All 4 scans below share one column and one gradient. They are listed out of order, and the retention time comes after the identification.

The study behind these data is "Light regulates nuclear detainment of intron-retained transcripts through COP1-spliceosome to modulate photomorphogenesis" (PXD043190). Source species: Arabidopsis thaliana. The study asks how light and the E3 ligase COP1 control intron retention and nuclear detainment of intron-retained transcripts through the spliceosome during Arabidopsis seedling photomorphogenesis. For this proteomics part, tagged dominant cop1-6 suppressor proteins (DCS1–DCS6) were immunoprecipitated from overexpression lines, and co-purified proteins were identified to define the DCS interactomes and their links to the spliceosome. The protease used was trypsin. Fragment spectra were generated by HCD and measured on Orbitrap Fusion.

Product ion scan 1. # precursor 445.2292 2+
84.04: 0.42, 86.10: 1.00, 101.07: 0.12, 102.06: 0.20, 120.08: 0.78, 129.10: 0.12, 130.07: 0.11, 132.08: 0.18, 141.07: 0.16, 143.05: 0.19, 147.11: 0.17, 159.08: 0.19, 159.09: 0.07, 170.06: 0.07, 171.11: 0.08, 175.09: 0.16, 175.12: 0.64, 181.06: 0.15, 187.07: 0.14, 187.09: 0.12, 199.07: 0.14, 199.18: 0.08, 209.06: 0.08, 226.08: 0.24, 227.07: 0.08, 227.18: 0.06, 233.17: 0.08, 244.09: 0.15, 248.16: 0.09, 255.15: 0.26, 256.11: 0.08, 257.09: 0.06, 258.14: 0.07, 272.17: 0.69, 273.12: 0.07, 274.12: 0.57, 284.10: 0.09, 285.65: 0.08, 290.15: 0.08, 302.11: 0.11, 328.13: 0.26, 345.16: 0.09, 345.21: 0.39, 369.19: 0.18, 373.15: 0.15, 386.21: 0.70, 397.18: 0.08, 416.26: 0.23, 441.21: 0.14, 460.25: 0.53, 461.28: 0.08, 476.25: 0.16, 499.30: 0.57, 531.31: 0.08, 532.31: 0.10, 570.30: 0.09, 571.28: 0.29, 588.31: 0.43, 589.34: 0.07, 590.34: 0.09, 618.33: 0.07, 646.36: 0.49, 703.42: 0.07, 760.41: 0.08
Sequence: ENFLNPR (prob. 0.99)
Fragment annotation:
84.04,E-H2O immonium
86.10,L/I immonium
102.06,a1
120.08,F immonium
175.12,y1
226.08,b2-H2O
227.07,b2-NH3
244.09,b2
255.15,y2-NH3
272.17,y2
369.19,y3-NH3
373.15,b3-H2O
386.21,y3
499.30,y4
646.36,y5
760.41,y6
Recorded at 38.9 min

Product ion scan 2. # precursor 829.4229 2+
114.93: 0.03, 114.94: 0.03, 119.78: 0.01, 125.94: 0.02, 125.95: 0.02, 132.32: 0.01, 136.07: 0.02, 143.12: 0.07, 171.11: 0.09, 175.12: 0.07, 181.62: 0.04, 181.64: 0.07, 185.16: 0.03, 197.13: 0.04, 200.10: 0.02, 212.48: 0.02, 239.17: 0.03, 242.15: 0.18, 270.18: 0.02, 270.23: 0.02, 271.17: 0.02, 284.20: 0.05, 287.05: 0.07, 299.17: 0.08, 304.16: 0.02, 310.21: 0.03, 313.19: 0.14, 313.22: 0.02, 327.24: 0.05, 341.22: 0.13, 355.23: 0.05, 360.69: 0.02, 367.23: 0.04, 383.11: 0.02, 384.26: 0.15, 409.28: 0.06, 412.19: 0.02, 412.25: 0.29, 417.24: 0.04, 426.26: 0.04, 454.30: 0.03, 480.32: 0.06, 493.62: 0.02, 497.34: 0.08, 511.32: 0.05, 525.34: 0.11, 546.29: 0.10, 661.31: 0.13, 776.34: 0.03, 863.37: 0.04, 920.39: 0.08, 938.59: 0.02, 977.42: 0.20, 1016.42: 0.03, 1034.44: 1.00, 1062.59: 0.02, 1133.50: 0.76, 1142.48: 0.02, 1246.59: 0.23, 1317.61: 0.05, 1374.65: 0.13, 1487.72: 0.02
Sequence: AVLGAIVGGGSDDEIER (prob. 0.99)
Fragment annotation:
143.12,a2
171.11,b2
175.12,y1
242.15,int(LGA)
270.18,int(VLG)
284.20,b3
304.16,y2
313.22,a4
341.22,b4
355.23,int(LGAI)
384.26,a5
412.25,b5
417.24,y3
497.34,a6
525.34,b6
546.29,y4
661.31,y5
776.34,y6
863.37,y7
920.39,y8
977.42,y9
1016.42,y10-H2O
1034.44,y10
1133.50,y11
1246.59,y12
1317.61,y13
1374.65,y14
1487.72,y15
Recorded at 75.8 min

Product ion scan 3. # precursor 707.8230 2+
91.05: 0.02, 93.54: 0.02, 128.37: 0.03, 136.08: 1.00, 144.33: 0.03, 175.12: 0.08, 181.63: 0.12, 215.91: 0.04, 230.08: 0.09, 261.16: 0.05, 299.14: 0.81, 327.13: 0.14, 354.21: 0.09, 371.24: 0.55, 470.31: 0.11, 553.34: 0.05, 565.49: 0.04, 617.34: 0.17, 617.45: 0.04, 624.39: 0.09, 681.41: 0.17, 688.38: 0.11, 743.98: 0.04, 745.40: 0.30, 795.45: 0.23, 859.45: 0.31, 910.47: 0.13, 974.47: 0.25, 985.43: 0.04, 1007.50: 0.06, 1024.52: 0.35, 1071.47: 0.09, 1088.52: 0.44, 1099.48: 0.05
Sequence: YYNDNGAM(ox)VPVR (prob. 0.99)
Fragment annotation:
136.08,Y immonium
175.12,y1
230.08,int(ND)
299.14,a2
327.13,b2
354.21,y3-NH3
371.24,y3
470.31,y4
553.34,y5-CH4SO
617.34,y5
624.39,y6-CH4SO
681.41,y7-CH4SO
688.38,y6
745.40,y7
795.45,y8-CH4SO
859.45,y8
910.47,y9-CH4SO
974.47,y9
1024.52,y10-CH4SO
1088.52,y10
Recorded at 39.1 min

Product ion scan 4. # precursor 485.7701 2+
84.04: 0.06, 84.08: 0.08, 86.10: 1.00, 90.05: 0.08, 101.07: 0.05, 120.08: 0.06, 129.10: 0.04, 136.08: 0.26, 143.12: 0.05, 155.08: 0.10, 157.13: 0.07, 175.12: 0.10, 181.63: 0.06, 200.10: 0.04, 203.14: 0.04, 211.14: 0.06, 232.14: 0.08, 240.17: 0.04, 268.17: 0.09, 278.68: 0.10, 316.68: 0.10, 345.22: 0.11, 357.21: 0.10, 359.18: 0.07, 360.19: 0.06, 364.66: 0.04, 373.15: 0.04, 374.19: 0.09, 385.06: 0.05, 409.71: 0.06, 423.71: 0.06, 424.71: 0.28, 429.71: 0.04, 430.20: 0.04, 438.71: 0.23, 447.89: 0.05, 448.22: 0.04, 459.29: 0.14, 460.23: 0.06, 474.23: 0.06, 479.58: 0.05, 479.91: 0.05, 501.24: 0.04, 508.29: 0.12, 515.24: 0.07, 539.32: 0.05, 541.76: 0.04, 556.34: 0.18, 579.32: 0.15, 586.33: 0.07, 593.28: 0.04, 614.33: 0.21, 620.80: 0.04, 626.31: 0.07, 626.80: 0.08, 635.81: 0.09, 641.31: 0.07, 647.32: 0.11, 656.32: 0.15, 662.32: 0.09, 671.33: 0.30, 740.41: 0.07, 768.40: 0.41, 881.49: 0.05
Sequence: KGEWLPGLA (prob. 0.95)
Fragment annotation:
84.04,E-H2O immonium
84.08,K-NH3 immonium
86.10,L/I immonium
90.05,y1
203.14,y2
268.17,int(LPG)
357.21,y4
501.24,b4
586.33,a5
614.33,b5
740.41,a7
768.40,b7
881.49,b8
Recorded at 78.6 min